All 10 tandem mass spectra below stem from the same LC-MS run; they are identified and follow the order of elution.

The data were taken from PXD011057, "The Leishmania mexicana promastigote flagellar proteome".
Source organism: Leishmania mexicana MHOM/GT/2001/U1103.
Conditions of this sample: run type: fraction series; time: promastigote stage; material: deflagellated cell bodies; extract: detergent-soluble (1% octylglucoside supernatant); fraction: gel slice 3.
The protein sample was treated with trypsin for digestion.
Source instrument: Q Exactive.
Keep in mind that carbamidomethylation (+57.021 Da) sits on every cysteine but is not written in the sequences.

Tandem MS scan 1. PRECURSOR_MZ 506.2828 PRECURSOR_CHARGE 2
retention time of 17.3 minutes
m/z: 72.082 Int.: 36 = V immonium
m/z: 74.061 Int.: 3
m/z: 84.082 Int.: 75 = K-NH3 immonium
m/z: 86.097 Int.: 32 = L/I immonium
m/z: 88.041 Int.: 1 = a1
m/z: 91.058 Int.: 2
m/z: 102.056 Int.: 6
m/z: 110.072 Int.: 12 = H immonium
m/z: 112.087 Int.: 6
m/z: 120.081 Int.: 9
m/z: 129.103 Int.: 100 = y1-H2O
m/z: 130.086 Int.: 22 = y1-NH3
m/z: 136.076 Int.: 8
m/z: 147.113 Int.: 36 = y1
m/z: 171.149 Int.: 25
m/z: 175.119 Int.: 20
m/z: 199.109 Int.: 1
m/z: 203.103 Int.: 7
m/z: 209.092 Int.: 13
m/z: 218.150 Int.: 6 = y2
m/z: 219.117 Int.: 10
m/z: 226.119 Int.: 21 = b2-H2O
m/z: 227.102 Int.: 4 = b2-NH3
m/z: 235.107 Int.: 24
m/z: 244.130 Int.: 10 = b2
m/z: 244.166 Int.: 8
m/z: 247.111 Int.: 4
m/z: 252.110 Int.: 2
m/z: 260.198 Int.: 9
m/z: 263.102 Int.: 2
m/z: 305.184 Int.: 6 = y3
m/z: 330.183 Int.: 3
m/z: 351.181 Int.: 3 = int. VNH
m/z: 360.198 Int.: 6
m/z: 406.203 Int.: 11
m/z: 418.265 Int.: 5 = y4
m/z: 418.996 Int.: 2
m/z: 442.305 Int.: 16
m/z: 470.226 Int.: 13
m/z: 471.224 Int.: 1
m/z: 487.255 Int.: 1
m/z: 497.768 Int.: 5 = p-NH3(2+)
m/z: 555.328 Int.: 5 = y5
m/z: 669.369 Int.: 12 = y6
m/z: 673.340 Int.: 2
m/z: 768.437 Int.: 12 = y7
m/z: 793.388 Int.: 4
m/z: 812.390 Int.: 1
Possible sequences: {"DKVNHLSAK": "99%"}
Mods: none
Source protein: glutamate--tRNA ligase (LMXM_29_3240, E9B199)

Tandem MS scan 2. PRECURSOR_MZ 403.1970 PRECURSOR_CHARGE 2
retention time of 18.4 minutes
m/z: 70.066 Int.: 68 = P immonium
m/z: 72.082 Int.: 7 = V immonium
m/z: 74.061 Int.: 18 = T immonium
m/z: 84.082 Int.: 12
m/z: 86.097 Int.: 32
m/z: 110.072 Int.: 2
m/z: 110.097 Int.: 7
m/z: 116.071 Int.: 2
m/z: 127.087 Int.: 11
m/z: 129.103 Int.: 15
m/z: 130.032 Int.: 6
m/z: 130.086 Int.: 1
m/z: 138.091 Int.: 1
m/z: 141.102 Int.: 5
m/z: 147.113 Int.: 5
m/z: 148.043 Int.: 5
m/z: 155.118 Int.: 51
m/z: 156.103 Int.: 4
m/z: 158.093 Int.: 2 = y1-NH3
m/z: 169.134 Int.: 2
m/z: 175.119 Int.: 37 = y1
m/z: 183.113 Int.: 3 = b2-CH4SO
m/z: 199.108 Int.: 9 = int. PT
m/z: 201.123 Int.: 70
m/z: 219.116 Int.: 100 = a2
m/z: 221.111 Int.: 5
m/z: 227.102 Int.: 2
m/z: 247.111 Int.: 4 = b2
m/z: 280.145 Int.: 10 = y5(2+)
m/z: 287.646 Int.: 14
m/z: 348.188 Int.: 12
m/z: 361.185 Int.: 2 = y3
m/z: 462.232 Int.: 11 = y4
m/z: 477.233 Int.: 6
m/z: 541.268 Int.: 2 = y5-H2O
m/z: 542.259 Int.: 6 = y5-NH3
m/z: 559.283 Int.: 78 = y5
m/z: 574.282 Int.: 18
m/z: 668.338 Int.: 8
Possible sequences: {"M(+15.99)VPTADR": "99%"}
Mods: oxidation on M1
Source protein: Elongation factor 2 (LMXM_36_0180, E9ASD6)

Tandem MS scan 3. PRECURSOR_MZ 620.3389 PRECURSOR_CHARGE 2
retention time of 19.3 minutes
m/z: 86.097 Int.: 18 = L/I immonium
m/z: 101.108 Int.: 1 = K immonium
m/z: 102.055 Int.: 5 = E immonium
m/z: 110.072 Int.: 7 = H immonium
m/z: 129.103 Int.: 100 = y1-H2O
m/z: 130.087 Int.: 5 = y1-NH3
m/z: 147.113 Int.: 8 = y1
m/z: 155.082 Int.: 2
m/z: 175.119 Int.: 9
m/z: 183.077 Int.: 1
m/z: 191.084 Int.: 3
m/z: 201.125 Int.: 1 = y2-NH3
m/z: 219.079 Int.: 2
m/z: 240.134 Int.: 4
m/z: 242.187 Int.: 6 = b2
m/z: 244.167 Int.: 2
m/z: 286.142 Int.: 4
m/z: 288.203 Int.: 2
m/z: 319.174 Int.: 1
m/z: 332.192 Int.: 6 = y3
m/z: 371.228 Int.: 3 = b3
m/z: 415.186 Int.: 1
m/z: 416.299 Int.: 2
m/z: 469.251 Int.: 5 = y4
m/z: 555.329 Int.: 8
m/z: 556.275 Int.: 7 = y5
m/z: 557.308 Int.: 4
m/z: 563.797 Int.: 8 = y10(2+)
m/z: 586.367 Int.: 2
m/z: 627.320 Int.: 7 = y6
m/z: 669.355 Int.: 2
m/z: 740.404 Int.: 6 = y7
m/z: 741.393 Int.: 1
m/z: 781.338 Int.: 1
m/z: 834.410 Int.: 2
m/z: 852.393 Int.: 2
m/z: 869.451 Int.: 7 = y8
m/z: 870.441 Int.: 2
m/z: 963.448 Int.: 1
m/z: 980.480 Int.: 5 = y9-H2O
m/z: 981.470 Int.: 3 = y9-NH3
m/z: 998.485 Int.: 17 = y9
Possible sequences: {"IKEELASHNAK": "99%"}
Mods: none
Source protein: Intraflagellar transport protein-like protein (LMXM_22_1370, E9AVW9)

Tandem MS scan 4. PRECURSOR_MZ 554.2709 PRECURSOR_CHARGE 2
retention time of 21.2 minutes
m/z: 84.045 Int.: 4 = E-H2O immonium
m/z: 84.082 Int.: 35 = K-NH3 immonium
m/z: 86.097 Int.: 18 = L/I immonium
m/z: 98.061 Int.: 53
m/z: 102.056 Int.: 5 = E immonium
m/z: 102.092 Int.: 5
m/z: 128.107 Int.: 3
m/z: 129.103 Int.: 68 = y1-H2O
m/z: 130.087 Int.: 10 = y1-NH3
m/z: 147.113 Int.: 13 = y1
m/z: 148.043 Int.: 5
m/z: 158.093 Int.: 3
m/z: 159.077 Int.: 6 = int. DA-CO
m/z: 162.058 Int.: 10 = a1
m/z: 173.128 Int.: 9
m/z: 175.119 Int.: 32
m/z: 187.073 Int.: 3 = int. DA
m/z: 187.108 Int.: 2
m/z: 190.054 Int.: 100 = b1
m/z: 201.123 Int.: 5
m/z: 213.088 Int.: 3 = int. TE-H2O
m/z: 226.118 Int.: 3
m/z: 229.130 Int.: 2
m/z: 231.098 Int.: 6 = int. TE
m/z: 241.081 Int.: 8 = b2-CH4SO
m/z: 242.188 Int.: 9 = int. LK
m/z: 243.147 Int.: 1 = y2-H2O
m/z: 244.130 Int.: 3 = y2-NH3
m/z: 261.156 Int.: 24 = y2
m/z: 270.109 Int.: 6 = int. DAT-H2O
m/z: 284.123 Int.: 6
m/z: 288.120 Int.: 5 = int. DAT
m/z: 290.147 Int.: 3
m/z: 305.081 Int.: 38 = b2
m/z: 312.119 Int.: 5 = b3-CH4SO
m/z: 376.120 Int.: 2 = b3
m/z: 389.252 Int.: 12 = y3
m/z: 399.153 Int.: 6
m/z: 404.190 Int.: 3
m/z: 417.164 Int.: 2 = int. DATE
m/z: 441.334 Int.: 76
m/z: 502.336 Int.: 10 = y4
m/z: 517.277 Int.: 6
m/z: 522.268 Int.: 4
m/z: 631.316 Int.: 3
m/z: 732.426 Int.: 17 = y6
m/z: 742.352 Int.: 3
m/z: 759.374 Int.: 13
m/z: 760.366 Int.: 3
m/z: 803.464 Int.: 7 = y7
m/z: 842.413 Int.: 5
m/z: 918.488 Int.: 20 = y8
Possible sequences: {"(+42.01)-M(+15.99)DATELKNK": "99%"}
Mods: acetylation on the N-terminus and oxidation on M1
Source protein: Stress-induced protein sti1 (LMXM_08_1110, E9AMI1)

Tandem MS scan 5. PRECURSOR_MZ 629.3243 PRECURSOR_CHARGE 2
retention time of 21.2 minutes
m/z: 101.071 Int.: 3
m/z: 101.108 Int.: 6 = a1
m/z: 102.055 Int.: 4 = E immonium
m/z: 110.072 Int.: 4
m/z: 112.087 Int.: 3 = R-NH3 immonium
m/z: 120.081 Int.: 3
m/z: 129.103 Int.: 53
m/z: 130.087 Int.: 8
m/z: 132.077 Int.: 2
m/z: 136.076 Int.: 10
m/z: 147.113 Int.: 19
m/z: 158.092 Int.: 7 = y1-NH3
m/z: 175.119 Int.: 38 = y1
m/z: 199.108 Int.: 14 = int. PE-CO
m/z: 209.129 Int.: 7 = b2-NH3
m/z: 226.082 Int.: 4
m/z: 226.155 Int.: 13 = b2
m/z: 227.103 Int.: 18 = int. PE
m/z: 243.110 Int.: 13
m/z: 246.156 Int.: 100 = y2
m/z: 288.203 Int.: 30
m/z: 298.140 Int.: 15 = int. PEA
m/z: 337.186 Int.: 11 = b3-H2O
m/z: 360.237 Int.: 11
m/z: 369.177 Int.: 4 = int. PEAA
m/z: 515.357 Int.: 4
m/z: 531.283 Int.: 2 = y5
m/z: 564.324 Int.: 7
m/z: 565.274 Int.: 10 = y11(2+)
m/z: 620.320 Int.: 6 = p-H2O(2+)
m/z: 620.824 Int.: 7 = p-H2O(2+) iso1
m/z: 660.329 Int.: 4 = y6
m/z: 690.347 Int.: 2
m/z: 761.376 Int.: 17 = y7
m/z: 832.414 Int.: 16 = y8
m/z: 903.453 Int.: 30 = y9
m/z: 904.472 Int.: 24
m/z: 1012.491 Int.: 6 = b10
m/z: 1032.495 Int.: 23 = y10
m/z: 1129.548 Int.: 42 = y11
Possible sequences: {"KPEAATEVADAR": "99%"}
Mods: none
Source protein: Mitochondrial RNA binding complex 1 subunit (LMXM_30_0630, E9B1L4)

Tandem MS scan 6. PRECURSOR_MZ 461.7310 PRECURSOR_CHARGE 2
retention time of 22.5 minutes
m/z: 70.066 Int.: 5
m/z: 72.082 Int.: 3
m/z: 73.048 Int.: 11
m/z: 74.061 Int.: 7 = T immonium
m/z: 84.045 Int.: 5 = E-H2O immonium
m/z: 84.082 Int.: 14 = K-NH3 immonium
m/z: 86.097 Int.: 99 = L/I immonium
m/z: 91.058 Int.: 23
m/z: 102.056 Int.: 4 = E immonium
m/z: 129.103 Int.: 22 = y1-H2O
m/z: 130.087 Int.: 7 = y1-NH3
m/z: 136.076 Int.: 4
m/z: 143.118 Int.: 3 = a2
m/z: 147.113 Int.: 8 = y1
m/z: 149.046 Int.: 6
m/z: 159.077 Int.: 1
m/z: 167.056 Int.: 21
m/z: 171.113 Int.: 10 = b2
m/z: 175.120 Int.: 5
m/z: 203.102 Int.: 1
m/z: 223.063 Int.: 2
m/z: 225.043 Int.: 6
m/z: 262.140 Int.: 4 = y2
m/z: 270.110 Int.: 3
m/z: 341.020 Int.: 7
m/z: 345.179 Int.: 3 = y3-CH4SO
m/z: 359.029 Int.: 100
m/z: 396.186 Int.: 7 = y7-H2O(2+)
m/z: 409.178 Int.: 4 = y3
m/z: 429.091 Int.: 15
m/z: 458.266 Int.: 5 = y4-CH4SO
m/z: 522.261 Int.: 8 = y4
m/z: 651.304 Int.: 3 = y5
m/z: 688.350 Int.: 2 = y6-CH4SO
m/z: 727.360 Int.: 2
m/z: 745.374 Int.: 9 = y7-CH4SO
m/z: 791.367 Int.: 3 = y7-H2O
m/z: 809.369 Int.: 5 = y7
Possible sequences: {"LGTELM(+15.99)DK": "99%"}
Mods: oxidation on M6

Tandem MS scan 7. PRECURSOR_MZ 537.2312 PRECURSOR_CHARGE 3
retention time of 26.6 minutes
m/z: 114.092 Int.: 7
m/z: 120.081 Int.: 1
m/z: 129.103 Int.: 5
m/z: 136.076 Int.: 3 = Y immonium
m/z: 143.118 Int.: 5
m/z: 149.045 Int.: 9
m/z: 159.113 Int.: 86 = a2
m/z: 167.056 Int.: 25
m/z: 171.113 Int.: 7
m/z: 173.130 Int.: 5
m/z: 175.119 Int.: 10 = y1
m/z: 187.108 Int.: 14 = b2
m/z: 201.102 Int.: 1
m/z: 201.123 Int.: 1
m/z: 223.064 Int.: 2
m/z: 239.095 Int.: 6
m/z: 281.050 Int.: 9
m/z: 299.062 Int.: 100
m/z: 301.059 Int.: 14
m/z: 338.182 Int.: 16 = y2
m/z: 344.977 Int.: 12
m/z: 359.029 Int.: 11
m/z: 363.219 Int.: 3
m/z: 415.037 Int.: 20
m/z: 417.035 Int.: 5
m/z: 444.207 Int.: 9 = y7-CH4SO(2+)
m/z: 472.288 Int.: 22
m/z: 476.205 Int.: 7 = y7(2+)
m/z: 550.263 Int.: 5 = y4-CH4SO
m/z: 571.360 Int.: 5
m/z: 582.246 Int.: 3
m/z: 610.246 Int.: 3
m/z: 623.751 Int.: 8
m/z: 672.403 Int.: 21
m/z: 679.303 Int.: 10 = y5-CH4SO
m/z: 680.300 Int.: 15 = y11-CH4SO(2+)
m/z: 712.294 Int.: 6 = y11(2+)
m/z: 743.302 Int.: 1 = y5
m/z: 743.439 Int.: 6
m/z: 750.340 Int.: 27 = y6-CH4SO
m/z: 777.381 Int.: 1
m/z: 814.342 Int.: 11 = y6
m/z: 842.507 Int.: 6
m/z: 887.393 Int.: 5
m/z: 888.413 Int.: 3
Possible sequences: {"SVLDDEHAEM(+15.99)EYR": "99%"}
Mods: oxidation on M10
Source protein: Eukaryotic translation initiation factor 3 subunit 8 (LMXM_36_6980, E9AUD5)

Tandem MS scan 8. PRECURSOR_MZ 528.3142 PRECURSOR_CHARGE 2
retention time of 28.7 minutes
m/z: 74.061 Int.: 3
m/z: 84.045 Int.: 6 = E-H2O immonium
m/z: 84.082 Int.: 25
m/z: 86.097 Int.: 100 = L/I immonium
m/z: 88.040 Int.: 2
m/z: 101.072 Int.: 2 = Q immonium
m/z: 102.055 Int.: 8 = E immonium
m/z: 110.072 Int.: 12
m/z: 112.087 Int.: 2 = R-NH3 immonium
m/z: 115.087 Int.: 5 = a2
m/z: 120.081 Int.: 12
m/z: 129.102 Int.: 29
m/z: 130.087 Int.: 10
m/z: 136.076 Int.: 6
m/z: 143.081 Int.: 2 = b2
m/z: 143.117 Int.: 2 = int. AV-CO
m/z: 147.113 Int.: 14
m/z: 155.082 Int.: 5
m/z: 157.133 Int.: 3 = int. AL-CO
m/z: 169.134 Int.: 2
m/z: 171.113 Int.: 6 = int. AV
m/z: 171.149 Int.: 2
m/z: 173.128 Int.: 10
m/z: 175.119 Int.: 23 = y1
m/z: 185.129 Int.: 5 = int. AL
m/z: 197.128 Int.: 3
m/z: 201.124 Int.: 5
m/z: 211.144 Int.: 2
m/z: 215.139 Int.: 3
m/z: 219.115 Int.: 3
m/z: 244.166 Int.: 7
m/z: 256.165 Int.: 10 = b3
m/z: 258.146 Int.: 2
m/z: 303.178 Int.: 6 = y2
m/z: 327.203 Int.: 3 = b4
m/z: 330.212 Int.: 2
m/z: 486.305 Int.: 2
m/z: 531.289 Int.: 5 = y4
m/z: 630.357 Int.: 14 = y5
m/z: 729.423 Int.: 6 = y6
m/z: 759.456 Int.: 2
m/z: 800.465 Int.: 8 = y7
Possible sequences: {"AALAVVVEQR": "99%"}
Mods: none
Source protein: Phosphodiesterase (LMXM_08_29_2680, E9ALF6)

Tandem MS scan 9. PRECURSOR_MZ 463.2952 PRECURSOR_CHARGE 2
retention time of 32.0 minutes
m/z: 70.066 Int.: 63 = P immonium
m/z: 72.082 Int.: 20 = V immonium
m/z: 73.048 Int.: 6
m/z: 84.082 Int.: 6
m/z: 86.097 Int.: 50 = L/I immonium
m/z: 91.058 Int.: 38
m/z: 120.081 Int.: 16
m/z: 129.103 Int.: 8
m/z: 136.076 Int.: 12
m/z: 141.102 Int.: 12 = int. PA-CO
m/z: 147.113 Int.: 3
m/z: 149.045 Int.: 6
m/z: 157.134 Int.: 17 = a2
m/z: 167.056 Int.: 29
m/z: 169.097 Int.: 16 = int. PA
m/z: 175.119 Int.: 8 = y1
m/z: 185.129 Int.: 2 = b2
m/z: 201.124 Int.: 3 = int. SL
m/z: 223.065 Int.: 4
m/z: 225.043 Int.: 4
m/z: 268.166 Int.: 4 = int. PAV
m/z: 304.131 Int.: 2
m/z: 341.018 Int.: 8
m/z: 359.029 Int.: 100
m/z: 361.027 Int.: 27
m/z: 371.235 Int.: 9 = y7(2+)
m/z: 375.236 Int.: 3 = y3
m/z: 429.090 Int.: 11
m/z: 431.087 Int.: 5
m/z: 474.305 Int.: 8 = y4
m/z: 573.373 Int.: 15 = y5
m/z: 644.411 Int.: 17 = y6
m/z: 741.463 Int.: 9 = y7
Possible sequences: {"ALPAVVSLR": "99%"}
Mods: none

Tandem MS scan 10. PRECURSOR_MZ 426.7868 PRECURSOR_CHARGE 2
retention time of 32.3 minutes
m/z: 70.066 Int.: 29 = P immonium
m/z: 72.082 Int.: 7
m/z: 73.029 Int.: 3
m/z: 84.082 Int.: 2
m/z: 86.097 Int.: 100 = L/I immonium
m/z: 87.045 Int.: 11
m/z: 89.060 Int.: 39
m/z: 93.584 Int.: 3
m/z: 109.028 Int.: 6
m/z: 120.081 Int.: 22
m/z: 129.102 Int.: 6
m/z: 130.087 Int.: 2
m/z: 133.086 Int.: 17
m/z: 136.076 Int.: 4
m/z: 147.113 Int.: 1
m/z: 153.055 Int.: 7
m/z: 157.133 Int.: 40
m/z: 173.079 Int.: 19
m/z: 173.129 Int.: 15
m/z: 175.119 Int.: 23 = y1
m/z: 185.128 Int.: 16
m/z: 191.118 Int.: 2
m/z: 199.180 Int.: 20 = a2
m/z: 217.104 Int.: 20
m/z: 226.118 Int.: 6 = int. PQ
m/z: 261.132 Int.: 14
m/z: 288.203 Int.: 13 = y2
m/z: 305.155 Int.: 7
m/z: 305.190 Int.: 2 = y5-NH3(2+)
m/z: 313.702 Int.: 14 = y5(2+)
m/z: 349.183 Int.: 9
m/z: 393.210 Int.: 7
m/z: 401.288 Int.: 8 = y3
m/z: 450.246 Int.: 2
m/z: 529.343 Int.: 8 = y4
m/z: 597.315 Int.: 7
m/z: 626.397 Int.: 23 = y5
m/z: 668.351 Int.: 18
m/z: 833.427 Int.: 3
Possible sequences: {"LIPQLIR": "98%"}
Mods: none
Source protein: Serine/threonine protein kinase (LMXM_31_0810, E9B2K5)